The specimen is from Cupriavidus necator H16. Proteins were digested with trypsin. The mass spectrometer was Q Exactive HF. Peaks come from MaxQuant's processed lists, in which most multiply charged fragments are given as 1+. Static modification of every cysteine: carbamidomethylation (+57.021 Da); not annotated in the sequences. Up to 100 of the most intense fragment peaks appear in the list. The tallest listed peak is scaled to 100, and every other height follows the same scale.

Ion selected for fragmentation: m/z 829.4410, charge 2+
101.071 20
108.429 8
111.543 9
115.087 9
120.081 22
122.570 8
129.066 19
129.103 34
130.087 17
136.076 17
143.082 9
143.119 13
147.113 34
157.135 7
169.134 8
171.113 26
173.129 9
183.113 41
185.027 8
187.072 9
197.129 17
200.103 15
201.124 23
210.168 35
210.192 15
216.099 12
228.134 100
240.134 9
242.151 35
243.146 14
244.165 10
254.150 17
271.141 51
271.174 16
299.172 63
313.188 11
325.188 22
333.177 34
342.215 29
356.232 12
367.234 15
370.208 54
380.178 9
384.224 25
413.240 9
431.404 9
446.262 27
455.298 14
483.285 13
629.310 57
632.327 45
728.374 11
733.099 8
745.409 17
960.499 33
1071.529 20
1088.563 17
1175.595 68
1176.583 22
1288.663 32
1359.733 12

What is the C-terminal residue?
The residue is lysine (K).

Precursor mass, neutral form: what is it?
A neutral mass of 1656.867 Da follows from (m/z − 1.00728) × 2.

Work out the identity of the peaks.
147.113 = y1 | 333.177 = y3 | 446.262 = y4 | 632.327 = y6 | 745.409 = y7 | 960.499 = y9 | 1088.563 = y10 | 1175.595 = y11 | 1288.663 = y12 | 129.066 = b2 | 228.134 = b3 | 299.172 = b4 | 370.208 = b5 | 129.103 = y1-H2O | 130.087 = y1-NH3 | 1071.529 = y10-NH3 | 101.071 = a2 | 342.215 = a5 | 115.087 = int. AA-CO | 143.082 = int. AA | 143.119 = int. AV-CO | 171.113 = int. AV | 173.129 = int. LS-CO | 183.113 = int. LS-H2O | 187.072 = int. GE | 201.124 = int. LS | 216.099 = int. SQ | 242.151 = int. QL | 313.188 = int. AVAA | 413.240 = int. LGEL

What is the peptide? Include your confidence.
GAVAALSQSQLGELGEK
How sure: confident, 99%

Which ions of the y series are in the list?
y1, y3, y4, y6, y7, y9, y10, y11 and y12.

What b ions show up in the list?
b2, b3, b4 and b5.

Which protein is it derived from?
Zn-dependent protease with chaperone function (htpX1, Q0K9K3), residues 183 to 199 (other genes whose proteins hold it: 1).

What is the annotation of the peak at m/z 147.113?
At m/z 147.113: y1, corresponding to the last residue (K), charge 1+.